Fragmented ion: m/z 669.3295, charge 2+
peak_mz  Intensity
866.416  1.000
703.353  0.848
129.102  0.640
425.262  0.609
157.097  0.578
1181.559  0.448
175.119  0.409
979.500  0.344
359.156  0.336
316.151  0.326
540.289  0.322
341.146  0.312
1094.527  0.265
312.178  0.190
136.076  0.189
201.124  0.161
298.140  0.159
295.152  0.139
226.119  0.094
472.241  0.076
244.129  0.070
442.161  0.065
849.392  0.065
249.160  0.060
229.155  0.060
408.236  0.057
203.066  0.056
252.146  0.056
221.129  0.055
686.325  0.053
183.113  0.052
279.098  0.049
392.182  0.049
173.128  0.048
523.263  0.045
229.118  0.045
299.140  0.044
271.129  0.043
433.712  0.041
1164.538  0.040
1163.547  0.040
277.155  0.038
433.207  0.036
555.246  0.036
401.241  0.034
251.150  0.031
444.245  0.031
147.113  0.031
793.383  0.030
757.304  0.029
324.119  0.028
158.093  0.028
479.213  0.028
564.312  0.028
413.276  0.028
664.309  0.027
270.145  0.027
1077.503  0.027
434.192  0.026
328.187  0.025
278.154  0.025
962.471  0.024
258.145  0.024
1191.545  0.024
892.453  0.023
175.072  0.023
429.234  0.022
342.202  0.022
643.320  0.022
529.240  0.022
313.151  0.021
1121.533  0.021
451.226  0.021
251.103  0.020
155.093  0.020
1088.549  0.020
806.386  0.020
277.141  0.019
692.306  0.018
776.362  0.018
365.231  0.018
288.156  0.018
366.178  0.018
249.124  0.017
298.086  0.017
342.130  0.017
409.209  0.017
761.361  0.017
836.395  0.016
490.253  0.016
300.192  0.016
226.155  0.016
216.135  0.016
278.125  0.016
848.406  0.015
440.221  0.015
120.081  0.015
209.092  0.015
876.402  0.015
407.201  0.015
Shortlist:
1. (carb)-LSDLYYDIHR [high, 99%]
Formula: C60H88N16O19
Matched intensity: 87%
Bonds covered: 9 of 9
Ion assignments: 129.102 a1; 136.076 imm. Y; 157.097 b1; 158.093 y1-NH3; 175.072 int SD-CO; 175.119 y1; 201.124 int DL-CO; 203.066 int SD; 216.135 a2; 226.119 b2-H2O; 229.118 int DL; 244.129 b2; 249.160 int LY-CO; 251.103 int YD-CO; 251.150 int IH; 277.155 int LY; 279.098 int YD; 295.152 y2-NH3; 298.140 int SDL-H2O; 312.178 y2; 316.151 int SDL; 341.146 b3-H2O; 359.156 b3; 366.178 int DIH; 392.182 int DLY; 408.236 y3-NH3; 425.262 y3; 433.712 y6 2+; 440.221 int LYY; 442.161 int YYD; 444.245 a4; 472.241 b4; 479.213 int SDLY; 490.253 y7 2+; 523.263 y4-NH3; 529.240 int YDIH; 540.289 y4; 555.246 int DLYY; 686.325 y5-NH3; 703.353 y5; 848.406 y6-H2O; 849.392 y6-NH3; 866.416 y6; 962.471 y7-NH3; 979.500 y7; 1077.503 y8-NH3; 1094.527 y8; 1163.547 b9; 1164.538 y9-NH3; 1181.559 y9

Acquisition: The sample is from Homo sapiens. Recorded for this sample: clinical group: histologically normal; time: adult; material: CD4+ T cells; extract: basic reversed-phase peptide fractionation; method: basic reversed-phase fractionation, LTQ Orbitrap Elite; fraction: 10. Digestion: trypsin. Frag. method: HCD.